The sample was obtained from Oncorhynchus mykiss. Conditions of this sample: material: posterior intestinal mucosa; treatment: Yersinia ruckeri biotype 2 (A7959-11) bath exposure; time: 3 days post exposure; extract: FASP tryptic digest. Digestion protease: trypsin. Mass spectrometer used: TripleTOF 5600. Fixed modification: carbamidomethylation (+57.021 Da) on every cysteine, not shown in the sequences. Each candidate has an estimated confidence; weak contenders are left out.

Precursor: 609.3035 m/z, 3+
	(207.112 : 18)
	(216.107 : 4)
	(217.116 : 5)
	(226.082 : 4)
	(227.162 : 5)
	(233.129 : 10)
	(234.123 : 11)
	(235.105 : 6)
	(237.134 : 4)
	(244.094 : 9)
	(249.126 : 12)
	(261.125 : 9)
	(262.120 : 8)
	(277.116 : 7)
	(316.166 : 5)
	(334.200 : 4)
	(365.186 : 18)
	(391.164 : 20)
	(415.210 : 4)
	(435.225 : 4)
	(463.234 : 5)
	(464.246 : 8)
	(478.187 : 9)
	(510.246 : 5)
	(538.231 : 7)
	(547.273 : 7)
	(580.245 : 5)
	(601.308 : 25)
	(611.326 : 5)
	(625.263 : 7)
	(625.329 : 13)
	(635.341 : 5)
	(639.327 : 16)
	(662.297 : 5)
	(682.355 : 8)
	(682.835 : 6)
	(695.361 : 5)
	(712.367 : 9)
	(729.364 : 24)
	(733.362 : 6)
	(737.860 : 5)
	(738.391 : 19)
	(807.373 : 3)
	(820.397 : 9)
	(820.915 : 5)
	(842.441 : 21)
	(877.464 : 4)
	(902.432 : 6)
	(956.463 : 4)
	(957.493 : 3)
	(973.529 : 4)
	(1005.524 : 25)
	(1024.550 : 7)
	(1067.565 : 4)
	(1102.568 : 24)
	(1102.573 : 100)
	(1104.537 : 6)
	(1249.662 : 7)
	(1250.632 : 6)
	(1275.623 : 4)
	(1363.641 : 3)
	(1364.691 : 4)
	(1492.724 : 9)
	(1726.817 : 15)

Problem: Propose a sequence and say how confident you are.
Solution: VSFENFPYLQHVSMK
Confidence: 99%

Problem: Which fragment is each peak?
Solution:
207.112 → int SF-CO
226.082 → int EN-H2O
234.123 → int NF-CO
235.105 → int SF
237.134 → int HV
244.094 → int EN
261.125 → y2-NH3
262.120 → int NF
277.116 → int FE
316.166 → b3-H2O
365.186 → y3
391.164 → int FEN
464.246 → y4
538.231 → int FENF
547.273 → y13³⁺
601.308 → y5
625.329 → y10²⁺
639.327 → int PYLQH
682.355 → y11²⁺
729.364 → y6
737.860 → y12-H2O²⁺
738.391 → int PYLQHV
820.397 → y13²⁺
842.441 → y7
1005.524 → y8
1102.573 → y9
1249.662 → y10
1492.724 → y12
1726.817 → y14